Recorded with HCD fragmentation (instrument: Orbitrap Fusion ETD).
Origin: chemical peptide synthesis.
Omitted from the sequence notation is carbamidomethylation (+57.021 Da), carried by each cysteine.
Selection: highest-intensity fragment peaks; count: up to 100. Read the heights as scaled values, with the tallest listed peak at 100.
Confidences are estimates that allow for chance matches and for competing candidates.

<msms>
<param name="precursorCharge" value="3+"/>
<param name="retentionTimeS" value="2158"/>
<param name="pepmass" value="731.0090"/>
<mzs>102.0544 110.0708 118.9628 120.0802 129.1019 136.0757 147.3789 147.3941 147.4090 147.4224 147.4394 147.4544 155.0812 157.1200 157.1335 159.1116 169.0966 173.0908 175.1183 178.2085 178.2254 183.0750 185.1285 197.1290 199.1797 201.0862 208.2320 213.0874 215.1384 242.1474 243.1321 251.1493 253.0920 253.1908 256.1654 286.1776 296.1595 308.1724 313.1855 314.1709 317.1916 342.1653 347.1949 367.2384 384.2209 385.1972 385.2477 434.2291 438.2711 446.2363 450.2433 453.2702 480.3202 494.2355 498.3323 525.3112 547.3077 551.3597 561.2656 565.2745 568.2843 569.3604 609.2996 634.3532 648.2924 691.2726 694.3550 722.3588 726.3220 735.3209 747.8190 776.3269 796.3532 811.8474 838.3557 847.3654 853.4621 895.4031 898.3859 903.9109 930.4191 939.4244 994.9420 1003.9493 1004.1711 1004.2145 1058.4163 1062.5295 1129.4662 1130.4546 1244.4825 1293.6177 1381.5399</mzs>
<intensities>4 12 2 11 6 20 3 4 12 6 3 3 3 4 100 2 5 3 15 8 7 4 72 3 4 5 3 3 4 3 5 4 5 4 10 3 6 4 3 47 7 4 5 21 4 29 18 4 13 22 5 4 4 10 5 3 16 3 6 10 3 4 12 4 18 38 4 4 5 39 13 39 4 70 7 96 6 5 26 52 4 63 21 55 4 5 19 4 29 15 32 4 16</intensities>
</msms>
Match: LEAALAAGLHDACYSSDEAAR - 99%
Theoretical neutral mass: 2190.0011 Da; Error: +1.8 ppm; Matched intensity: 71%; Cleavages seen: 18 of 20; Measured neutral mass: 2190.005 Da; Order not fixed by the main ion series: L1-E2
Peak assignments:
y1 +R	175.12
y3 +AA	317.19
y4 +E	446.24
y5 +D	561.27
y6 +S	648.29
y7 +S	735.32
y8 +Y	898.39
y9 +C	1058.42
y10 +A	1129.47
y11 +D	1244.48
y12 +H	1381.54
y12^2	691.27
y13^2 +L	747.82
y14^2 +G	776.33
y15^2 +A	811.85
y16^2 +A	847.37
y17^2 +L	903.91
y18^2 +A	939.42
b2 +LE	243.13
b3 +A	314.17
b13	1293.62
y16-H2O^2	838.36
y17-NH3^2	895.40
y18-H2O^2	930.42
b3-H2O	296.16
a2	215.14
a3	286.18
int. AL-CO	157.13
int. EA-CO	173.09
int. EA-H2O	183.08
int. AL	185.13
int. EA	201.09
int. AGL	242.15
int. LH	251.15
int. HD	253.09
int. AAL	256.17
int. GLH	308.17
int. LAAG	313.19
imm E	102.05
imm H	110.07
imm Y	136.08
y10 13C	1130.45